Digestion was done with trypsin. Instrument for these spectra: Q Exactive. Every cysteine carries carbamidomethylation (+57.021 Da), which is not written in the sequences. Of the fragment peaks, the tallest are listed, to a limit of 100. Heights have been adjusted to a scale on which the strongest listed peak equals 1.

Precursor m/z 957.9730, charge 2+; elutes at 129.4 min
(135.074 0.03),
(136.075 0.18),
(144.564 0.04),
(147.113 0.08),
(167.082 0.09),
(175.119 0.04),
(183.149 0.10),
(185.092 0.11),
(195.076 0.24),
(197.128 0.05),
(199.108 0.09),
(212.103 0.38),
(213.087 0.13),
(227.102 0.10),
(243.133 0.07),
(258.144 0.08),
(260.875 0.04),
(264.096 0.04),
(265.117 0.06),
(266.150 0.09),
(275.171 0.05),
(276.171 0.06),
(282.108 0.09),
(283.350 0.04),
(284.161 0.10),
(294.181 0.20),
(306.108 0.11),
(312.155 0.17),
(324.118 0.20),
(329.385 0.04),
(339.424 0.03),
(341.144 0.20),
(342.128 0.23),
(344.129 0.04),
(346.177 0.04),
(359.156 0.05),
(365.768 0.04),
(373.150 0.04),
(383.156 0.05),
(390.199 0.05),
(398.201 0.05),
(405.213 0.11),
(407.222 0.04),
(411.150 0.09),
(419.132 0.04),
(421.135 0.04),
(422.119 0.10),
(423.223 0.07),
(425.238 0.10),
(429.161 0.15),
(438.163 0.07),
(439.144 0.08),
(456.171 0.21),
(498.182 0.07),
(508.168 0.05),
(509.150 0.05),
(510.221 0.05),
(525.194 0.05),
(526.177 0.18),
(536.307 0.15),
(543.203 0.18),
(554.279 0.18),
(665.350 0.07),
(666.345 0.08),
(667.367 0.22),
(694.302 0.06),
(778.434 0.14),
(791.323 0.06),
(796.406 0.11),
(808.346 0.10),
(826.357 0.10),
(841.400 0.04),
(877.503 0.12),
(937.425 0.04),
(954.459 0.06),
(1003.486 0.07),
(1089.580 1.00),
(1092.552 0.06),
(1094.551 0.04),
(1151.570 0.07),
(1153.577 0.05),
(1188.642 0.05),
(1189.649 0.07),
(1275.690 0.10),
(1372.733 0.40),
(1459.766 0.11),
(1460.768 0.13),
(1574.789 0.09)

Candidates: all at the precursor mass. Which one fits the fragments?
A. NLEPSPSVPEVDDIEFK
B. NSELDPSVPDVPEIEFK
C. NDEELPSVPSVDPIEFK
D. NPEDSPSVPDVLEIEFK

It is D, NPEDSPSVPDVLEIEFK. How many b and y ions match? 4 for A, 5 for B, 4 for C and 18 for D.

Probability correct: 0.99
Labelled peaks: y9 at 1089.58; y12 at 1372.73; b2 at 212.10; b2-NH3 at 195.08; internal PED at 342.13; internal PDVLEI at 667.37; b4 at 456.17; y2 at 294.18; b3-NH3 at 324.12; b3 at 341.14; internal PDVLE at 554.28; b5 at 543.20; b5-NH3 at 526.18; internal VPD at 312.16; internal PEDS at 429.16; y4 at 536.31; y6 at 778.43; y13 iso1 at 1460.77; internal PD at 213.09; y7 at 877.50; y3-H2O at 405.21; internal SP at 185.09; y13 at 1459.77; b8 at 826.36; y11 at 1275.69; internal PE at 227.10; internal PDVL at 425.24; internal PSV at 284.16; b8-H2O at 808.35; internal SP-H2O at 167.08; y14 at 1574.79; internal PE-CO at 199.11; internal PSV-H2O at 266.15; y1 at 147.11; b4-NH3 at 439.14; internal LE at 243.13; y3 at 423.22; y5 at 665.35; b4-H2O at 438.16; y10 iso1 at 1189.65; y2-H2O at 276.17; internal IEF at 390.20; b5-H2O at 525.19; internal VP at 197.13; y10 at 1188.64